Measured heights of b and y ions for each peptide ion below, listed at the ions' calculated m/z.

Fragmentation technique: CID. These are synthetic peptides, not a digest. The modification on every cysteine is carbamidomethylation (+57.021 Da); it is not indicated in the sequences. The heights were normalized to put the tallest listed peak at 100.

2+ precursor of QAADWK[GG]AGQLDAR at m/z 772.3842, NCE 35
	246.16 | 37 <y2>
	271.14 | 2 <b3>
	361.18 | 16 <y3>
	386.17 | 4 <b4>
	471.73 | 1 <b8++>
	474.27 | 22 <y4>
	486.76 | 4 <y8++>
	572.25 | 5 <b5>
	579.80 | 68 <y9++>
	592.30 | 2 <b10++>
	602.33 | 10 <y5>
	637.32 | 12 <y10++>
	649.81 | 1 <b11++>
	659.35 | 76 <y6>
	672.84 | 23 <y11++>
	685.33 | 1 <b12++>
	708.35 | 5 <y12++>
	730.38 | 100 <y7>
	814.38 | 11 <b6>
	885.42 | 10 <b7>
	942.44 | 3 <b8>
	972.52 | 35 <y8>
	1070.50 | 4 <b9>
	1158.60 | 17 <y9>
	1183.59 | 3 <b10>
	1273.63 | 6 <y10>
	1298.61 | 11 <b11>
	1344.67 | 3 <y11>
	1369.65 | 2 <b12>

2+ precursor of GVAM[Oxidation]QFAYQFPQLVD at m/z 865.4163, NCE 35
	346.20 | 3 <y3>
	375.17 | 5 <b4>
	503.23 | 8 <b5>
	571.31 | 59 <y5>
	650.30 | 21 <b6>
	718.38 | 90 <y6>
	721.33 | 67 <b7>
	846.44 | 49 <y7>
	884.40 | 38 <b8>
	1009.50 | 67 <y8>
	1012.46 | 100 <b9>
	1080.54 | 33 <y9>
	1159.52 | 74 <b10>
	1227.60 | 8 <y10>
	1355.66 | 5 <y11>
	1384.64 | 10 <b12>
	1497.72 | 10 <b13>
	1502.70 | 3 <y12>

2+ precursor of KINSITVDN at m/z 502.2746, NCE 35
	242.19 | 3 <b2>
	248.09 | 39 <y2>
	329.20 | 6 <b6++>
	347.16 | 13 <y3>
	356.23 | 8 <b3>
	436.25 | 13 <b8++>
	443.26 | 8 <b4>
	448.20 | 84 <y4>
	556.35 | 100 <b5>
	561.29 | 5 <y5>
	648.32 | 8 <y6>
	657.39 | 23 <b6>
	756.46 | 64 <b7>
	762.36 | 4 <y7>
	871.49 | 36 <b8>